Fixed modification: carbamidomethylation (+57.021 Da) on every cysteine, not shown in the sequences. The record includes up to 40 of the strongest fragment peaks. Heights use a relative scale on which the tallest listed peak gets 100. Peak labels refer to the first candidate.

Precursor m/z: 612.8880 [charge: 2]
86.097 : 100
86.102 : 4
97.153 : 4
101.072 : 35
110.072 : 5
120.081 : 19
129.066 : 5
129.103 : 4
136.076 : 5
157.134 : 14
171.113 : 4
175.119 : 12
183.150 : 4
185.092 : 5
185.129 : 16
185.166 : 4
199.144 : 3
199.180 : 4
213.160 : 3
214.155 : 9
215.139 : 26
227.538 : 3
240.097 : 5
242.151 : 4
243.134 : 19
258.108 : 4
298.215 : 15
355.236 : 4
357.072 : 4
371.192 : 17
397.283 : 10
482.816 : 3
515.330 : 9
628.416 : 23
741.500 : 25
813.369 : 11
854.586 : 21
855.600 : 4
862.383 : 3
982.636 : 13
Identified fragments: immonium L/I (86.097), immonium Q (101.072), y1 (175.119), internal QI-CO (214.155), a2 (215.139), internal EQ-H2O (240.097), internal QI (242.151), b2 (243.134), internal EQ (258.108), internal QII (355.236), b3 (371.192), y4 (515.330), y5 (628.416), y6 (741.500), y7 (854.586), y8 (982.636)
Possible identities:
1. LEQIIINLLR (0.99)
Modified residues: none; Chemical formula: C56H101N15O15; Calculated monoisotopic mass: 1223.7602 Da; Backbone bonds with an ion: 6 of 9; From protein: C4-dicarboxylate transport sensor protein DctB (Pden_2963, A1B6A3); Location: 480-489; Neutral mass: 1223.761 Da

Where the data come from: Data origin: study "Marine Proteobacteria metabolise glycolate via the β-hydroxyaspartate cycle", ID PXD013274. Organism of origin: Paracoccus denitrificans PD1222. The sample: strain: PD1222; material: cells; time: mid-exponential phase; extract: SDS lysate, tryptic peptides (SP3). The protease used was trypsin. Measured on Q Exactive.